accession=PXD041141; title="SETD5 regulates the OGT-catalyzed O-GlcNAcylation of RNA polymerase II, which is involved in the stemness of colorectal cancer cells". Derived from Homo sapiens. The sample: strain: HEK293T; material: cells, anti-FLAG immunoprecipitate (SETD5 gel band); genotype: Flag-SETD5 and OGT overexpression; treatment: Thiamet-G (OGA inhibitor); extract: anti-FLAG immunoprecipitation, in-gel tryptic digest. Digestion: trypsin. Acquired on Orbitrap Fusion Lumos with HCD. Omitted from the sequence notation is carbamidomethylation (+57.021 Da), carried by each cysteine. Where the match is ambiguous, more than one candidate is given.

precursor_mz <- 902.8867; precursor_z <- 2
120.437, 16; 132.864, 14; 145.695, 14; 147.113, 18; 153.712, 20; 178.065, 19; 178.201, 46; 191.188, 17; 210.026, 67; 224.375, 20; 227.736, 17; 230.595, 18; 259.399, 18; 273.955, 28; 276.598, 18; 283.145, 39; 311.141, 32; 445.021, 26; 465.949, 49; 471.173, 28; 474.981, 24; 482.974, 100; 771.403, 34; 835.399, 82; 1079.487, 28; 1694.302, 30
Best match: FYCQQNEPNM(ox)TTQK
Estimated confidence: 90%
PTMs: oxidation on M10; Explained intensity: 28%; Bond coverage: 4 of 13; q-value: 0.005; Measured neutral mass: 1803.759 Da; Order not fixed by the main ion series: F1-Y2, Q4-E7, P8-Q13
Annotation: 147.113: y1, 835.399: y7, 311.141: b2, 471.173: b3, 771.403: y7-CH4SO, 283.145: a2